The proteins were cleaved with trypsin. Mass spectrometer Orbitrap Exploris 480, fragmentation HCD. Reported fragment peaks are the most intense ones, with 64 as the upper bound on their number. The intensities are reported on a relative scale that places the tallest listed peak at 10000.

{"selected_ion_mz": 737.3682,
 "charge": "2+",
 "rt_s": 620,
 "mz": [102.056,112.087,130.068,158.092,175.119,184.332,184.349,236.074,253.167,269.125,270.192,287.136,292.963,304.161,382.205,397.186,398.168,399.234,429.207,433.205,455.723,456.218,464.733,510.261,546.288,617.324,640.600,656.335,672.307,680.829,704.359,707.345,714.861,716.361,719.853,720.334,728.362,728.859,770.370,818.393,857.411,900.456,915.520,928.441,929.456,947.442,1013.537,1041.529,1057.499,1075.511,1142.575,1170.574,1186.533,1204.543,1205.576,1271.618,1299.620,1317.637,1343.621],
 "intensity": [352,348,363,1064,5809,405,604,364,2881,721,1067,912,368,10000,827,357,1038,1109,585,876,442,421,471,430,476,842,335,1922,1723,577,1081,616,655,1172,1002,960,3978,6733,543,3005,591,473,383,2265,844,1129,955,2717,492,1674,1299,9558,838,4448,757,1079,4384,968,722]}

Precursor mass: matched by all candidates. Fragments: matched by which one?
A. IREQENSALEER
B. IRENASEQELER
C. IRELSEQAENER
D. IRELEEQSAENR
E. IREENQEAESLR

IREQENSALEER, labeled A.

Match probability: 0.99
Fragment assignments:
Imm-E: 102.06
Imm-R-NH3: 112.09
y1-NH3+: 158.09
y1+: 175.12
b2-NH3+: 253.17
b2+: 270.19
y2-NH3+: 287.14
y2+: 304.16
b3-NH3+: 382.21
b3+: 399.23
b7++: 429.21
y3+: 433.21
b8-H2O++: 455.72
b8-NH3++: 456.22
b8++: 464.73
b4-NH3+: 510.26
y4+: 546.29
y5+: 617.32
b5+: 656.34
y11-NH3++: 672.31
y11++: 680.83
y6+: 704.36
precursor-H2O++: 728.36
precursor-NH3++: 728.86
b6+: 770.37
y7+: 818.39
b7+: 857.41
a8+: 900.46
b8+: 928.44
y8+: 947.44
a9+: 1013.54
b9+: 1041.53
y9-H2O+: 1057.50
y9+: 1075.51
a10+: 1142.58
b10+: 1170.57
y10-H2O+: 1186.53
y10+: 1204.54
a11+: 1271.62
b11+: 1299.62
y11-NH3+: 1343.62